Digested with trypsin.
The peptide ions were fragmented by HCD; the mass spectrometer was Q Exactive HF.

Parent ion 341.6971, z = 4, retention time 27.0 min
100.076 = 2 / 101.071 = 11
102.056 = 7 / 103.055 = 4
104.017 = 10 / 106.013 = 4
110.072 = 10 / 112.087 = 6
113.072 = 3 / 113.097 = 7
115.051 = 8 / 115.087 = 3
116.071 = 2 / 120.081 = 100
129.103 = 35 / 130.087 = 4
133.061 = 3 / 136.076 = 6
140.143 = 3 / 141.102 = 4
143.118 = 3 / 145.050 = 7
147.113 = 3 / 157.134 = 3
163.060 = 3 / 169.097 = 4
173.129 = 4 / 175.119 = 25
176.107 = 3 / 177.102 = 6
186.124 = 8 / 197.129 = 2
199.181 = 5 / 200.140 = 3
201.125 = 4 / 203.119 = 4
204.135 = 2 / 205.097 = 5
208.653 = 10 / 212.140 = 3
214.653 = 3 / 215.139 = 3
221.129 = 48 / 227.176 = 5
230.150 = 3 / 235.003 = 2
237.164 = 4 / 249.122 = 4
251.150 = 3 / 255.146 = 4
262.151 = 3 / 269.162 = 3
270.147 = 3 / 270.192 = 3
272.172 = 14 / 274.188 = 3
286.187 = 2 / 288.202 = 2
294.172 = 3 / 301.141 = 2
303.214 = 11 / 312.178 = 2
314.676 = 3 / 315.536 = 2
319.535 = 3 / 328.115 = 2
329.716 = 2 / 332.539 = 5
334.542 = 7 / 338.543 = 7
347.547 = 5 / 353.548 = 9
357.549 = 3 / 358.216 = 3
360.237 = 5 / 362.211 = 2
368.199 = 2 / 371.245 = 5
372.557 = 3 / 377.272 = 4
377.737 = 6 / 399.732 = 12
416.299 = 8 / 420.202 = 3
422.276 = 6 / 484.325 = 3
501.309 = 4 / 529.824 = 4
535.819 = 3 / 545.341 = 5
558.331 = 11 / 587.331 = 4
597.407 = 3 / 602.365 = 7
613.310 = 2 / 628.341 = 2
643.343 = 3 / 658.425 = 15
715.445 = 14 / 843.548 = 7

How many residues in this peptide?
12 amino acid residues.

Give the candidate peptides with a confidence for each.
TFGGGTK[Carbamidomethyl]LEIKR [0.85]

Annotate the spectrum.
* 102.056 = imm E
* 112.087 = imm R-NH3
* 115.051 = int GG
* 120.081 = imm F
* 175.119 = y(1)
* 177.102 = int FG-CO
* 200.140 = y(3)-NH3²⁺
* 205.097 = int FG
* 208.653 = y(3)²⁺
* 221.129 = a(2)
* 249.122 = b(2)
* 286.187 = y(2)-NH3
* 303.214 = y(2)
* 315.536 = y(7)³⁺
* 329.716 = y(5)²⁺
* 334.542 = y(8)³⁺
* 353.548 = y(9)³⁺
* 372.557 = y(10)³⁺
* 416.299 = y(3)
* 422.276 = y(6)²⁺
* 501.309 = y(8)²⁺
* 529.824 = y(9)²⁺
* 545.341 = y(4)
* 558.331 = y(10)²⁺
* 658.425 = y(5)
* 843.548 = y(6)

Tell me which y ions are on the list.
y1, y2, y3, y4, y5, y6, y7, y8, y9 and y10.